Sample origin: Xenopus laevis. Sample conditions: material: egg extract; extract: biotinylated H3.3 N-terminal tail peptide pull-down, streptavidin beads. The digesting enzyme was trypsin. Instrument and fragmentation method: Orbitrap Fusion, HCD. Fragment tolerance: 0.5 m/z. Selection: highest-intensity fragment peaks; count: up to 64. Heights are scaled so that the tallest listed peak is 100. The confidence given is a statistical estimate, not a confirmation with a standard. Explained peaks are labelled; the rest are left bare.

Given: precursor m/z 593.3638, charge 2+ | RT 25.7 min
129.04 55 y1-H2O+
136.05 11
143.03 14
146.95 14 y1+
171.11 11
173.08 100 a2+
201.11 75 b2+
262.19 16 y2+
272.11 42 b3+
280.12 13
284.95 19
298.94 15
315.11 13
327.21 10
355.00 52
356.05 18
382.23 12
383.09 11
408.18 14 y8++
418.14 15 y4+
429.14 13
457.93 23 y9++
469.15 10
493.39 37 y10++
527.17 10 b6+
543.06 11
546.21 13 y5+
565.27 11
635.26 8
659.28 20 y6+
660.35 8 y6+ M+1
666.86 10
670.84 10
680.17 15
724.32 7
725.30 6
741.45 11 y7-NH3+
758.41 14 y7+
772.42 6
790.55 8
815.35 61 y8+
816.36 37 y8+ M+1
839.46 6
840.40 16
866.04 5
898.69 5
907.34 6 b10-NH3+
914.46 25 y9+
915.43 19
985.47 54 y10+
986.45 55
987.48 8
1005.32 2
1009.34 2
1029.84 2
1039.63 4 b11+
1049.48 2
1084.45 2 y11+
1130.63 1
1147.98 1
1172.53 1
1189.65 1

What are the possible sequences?
TVAVGVIKGVDK (prob. 99%)

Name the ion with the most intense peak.
Peak at m/z 173.08, assigned a2+: the first 2 residues (TV), charge 1+, minus CO.

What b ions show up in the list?
b2, b3, b6 and b11.

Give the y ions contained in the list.
y1, y2, y4, y5, y6, y7, y8, y9, y10 and y11.

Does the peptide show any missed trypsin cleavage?
1, located after K8.